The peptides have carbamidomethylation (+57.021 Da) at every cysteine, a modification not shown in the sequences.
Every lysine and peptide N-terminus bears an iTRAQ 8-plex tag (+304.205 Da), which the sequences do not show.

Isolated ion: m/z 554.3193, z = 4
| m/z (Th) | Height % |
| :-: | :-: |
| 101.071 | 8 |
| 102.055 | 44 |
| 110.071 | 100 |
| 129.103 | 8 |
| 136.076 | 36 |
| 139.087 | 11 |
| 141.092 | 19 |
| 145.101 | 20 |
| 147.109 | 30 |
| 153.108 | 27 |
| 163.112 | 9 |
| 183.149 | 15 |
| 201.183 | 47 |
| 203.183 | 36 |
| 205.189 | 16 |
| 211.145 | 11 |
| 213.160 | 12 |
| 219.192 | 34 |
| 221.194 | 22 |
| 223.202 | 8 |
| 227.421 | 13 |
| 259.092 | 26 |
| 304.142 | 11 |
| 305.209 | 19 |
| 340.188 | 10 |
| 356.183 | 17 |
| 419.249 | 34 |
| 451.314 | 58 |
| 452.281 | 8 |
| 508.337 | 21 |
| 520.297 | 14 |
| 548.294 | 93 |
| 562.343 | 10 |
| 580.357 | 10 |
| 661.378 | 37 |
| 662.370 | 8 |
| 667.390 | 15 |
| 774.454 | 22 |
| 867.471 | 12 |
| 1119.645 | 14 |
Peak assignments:
y1+ +K	451.31
y2+ +E	580.36
y3+ +S	667.39
y7+	1119.65
b1+ +N	419.25
b2+ +E	548.29
b3+ +L	661.38
b4+ +L	774.45
y2-H2O+	562.34
a2+	520.30
int LP-CO	183.15
int LP	211.15
immonium E	102.06
immonium H	110.07
cleaved tag	305.21
Leading candidate: NELLPSHPLELSEK (99%)
Modified residues: only the fixed ones | Precursor mass error: -1.6 ppm | Intensity explained: 52% | Bonds covered: 8 of 13 | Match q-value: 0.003 | Measured neutral mass: 2213.248 Da

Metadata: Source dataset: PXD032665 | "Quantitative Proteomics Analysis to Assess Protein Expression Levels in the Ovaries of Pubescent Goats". Sampled organism(s): Capra hircus. Protease for the digest: trypsin. Acquisition instrument: Q Exactive HF.